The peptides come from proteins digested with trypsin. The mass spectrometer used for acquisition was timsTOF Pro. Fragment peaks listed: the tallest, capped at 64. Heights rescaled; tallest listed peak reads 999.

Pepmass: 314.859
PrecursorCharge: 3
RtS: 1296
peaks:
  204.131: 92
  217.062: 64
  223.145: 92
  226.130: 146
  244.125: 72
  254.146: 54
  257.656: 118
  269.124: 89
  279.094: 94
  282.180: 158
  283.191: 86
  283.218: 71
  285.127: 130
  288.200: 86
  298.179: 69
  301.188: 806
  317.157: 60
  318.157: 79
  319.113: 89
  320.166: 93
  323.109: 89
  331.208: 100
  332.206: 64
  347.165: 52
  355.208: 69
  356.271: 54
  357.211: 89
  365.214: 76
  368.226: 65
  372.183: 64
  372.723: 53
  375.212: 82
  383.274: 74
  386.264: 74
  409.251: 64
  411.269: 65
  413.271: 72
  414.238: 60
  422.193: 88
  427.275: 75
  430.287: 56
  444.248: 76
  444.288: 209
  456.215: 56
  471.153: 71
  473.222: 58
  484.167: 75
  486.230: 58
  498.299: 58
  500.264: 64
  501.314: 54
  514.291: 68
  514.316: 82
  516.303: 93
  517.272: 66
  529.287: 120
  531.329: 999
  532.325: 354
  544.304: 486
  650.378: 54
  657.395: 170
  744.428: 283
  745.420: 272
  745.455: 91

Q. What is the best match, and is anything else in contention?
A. VVSLDKPGK [0.99]

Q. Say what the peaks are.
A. y3 (301.19), y5 (544.30), y7 (744.43), y6 (657.40), y2 (204.13), int SLDK (444.25), b5 (514.29), y4-H2O (411.27), y7++ (372.72)

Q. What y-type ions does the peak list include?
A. y2, y3, y5, y6 and y7.